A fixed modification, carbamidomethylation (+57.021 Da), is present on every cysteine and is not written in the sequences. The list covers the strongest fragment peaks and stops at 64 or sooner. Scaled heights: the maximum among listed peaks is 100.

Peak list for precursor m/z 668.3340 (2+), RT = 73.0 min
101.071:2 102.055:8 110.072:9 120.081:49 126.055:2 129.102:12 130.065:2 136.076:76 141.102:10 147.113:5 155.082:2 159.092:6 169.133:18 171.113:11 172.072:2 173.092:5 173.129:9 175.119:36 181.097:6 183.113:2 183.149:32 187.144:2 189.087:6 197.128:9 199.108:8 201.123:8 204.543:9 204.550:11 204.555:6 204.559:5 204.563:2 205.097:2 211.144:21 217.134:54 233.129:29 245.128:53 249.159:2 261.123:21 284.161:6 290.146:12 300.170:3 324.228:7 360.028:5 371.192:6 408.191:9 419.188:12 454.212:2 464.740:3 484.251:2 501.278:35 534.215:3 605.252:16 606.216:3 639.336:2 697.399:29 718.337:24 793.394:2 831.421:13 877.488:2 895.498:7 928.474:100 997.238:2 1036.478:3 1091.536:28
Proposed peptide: FPYPIIADEDR [confident]
Modifications: none; Formula: C62H90N14O19; Precursor error: +2.1 ppm; Bond coverage: 9 of 10; Order taken from the database: F1-P2
Matched peaks: y1 175.12, y2 290.15, y3 419.19, y4 534.22, y5 605.25, y6 718.34, y7 831.42, y8 928.47, y8++ 464.74, y9 1091.54, b2 245.13, b3 408.19, a2 217.13, int. PI-CO 183.15, int. PI 211.14, int. PY-CO 233.13, int. PY 261.12, int. PII 324.23, int. PIIADE 639.34, immonium E 102.06, immonium F 120.08, immonium Y 136.08

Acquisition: Digested with trypsin. The instrument in this experiment was Q Exactive.